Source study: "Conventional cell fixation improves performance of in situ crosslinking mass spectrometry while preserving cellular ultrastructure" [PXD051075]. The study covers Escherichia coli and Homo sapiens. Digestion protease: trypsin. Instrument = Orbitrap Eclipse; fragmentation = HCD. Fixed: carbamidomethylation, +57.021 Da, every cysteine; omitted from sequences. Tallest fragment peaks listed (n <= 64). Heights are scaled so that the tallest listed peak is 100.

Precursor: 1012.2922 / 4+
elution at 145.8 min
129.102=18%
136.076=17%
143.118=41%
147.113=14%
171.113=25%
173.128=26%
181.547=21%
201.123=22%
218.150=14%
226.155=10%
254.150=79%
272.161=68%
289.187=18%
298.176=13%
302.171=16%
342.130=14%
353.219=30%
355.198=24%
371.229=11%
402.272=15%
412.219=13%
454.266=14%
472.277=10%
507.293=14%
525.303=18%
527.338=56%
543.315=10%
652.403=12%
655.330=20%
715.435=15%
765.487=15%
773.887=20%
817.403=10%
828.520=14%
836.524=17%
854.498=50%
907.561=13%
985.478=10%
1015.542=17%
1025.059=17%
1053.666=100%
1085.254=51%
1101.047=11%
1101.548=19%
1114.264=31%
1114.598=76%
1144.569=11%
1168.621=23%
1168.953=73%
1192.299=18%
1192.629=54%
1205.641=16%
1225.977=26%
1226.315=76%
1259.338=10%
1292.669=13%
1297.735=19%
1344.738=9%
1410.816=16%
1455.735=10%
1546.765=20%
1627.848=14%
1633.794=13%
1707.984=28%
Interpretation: GITVTAYSPLGSPDRPWAKPEDPSLLEDPKIK[Propionyl]EIAAK 90%
Modified residues: propionylation on K32
Explained intensity: 81%
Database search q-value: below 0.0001
Observed mass: 4045.140 Da
Order taken from the database: G1-I2, P9-K19, P20-D22, P23-L25, E27-D28, P29-K30, K32-E33
Interpreted peaks: 129.102: y1-H2O | 136.076: imm. Y | 143.118: a2 | 147.113: y1 | 171.113: b2 | 201.123: y2-NH3 | 218.150: y2 | 226.155: KP internal | 254.150: b3-H2O | 272.161: b3 | 289.187: y3 | 298.176: SPL internal | 302.171: TVT internal | 342.130: PED internal | 353.219: b4-H2O | 355.198: KPE internal | 371.229: b4 | 402.272: y4 | 454.266: b5-H2O | 472.277: b5 | 525.303: b6-H2O | 527.338: y9 2+ | 543.315: b6 | 652.403: PKIK[Propionyl]E internal | 655.330: PSLLED internal | 715.435: y6 | 765.487: PKIK[Propionyl]EI internal | 828.520: y7 | 854.498: y15 2+ | 1025.059: y18 2+ | 1053.666: y9 | 1085.254: y29 3+ | 1114.264: y30 3+ | 1114.598: y30 3+ iso1 | 1168.621: y31 3+ | 1168.953: y31 3+ iso1 | 1192.299: y32 3+ | 1192.629: y32 3+ iso1 | 1225.977: y33 3+ | 1226.315: y33 3+ iso1 | 1297.735: y11 | 1410.816: y12 | 1707.984: y15